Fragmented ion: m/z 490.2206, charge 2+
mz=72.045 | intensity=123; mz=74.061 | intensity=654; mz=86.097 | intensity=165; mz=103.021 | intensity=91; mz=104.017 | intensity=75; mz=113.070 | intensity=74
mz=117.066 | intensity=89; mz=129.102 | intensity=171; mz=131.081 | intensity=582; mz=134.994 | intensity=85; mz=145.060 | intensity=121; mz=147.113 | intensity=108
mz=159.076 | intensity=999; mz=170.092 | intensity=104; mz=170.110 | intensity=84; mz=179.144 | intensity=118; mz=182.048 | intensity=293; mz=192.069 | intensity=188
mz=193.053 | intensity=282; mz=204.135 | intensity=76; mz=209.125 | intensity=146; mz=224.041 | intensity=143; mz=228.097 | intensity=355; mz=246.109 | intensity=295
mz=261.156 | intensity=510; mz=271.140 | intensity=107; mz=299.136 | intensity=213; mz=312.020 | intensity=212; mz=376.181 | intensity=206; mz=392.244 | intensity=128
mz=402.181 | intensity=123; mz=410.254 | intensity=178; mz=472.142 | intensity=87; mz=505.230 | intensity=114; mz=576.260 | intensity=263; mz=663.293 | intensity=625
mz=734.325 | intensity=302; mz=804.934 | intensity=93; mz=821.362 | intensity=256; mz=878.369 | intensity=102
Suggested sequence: TGSASAEDGGK
Confidence in the match: 99%
Modified residues: none
Monoisotopic mass: 978.4254 Da
Precursor error: +1.3 ppm
Matched intensity: 69%
Cleavages seen: 10 of 10
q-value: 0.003
Protein: Pyruvate:ferredoxin oxidoreductase (DFE_3289, A0A2Z6B3I9)
Organism: Desulfovibrio ferrophilus
Observed mass: 978.427 Da
Termini: one end was not made by the enzyme
Order taken from the database: none
Identified fragments: a1 74.06 | int. GS-CO 117.07 | y1-H2O 129.10 | a2 131.08 | int. GS 145.06 | y1 147.11 | b2 159.08 | y2 204.14 | b3-H2O 228.10 | b3 246.11 | y3 261.16 | b4-H2O 299.14 | y4 376.18 | y9-H2O(2+) 402.18 | y5 505.23 | y6 576.26 | y7 663.29 | y8 734.33 | y9 821.36 | y10 878.37

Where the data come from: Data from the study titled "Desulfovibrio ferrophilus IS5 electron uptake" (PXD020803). Material from Desulfovibrio ferrophilus was analysed. Conditions of this sample: strain: IS5; material: whole cells. Peptides were produced with trypsin as the protease. The spectra were recorded on Q Exactive HF.